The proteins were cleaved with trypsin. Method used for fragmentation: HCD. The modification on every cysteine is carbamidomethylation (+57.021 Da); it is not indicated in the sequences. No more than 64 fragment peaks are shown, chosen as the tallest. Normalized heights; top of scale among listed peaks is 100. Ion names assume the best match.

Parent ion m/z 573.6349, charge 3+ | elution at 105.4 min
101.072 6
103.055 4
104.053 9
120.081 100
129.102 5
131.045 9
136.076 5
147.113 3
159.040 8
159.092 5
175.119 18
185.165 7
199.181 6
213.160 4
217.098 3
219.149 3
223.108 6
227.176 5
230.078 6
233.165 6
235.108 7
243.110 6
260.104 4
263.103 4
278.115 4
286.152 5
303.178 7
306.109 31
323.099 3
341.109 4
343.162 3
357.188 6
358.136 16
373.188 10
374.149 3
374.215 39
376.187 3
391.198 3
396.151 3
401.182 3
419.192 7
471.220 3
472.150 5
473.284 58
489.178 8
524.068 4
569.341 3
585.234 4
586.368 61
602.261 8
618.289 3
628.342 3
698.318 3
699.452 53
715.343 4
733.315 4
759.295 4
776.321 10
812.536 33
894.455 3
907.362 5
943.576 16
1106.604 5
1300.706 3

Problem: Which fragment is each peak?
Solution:
  101.072 imm Q
  104.053 imm M
  120.081 imm F
  131.045 a1+
  159.040 b1+
  175.119 y1+
  185.165 int. LV-CO
  199.181 int. LL-CO
  213.160 int. LV
  227.176 int. LL
  230.078 int. DN
  243.110 int. NQ
  260.104 int. QM
  278.115 a2+
  286.152 y2-NH3+
  303.178 y2+
  306.109 b2+
  343.162 int. IDN
  357.188 y3-NH3+
  358.136 int. DNQ
  373.188 int. QML
  374.149 int. NQM
  374.215 y3+
  376.187 int. FID
  391.198 a3+
  401.182 b3-H2O+
  419.192 b3+
  471.220 int. IDNQ
  473.284 y4+
  489.178 int. DNQM
  569.341 y5-NH3+
  586.368 y5+
  699.452 y6+
  759.295 b6-NH3+
  776.321 b6+
  812.536 y7+
  907.362 b7+
  943.576 y8+
  1300.706 y11+

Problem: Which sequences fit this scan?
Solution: (carb)-DFIDNQMLLLVAQR (0.99)

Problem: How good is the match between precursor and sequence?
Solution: The calculated m/z equals 573.6347; accordingly, the error equals +0.4 ppm.

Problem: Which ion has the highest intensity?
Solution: m/z 120.081 is due to imm F, that is, the immonium ion of phenylalanine.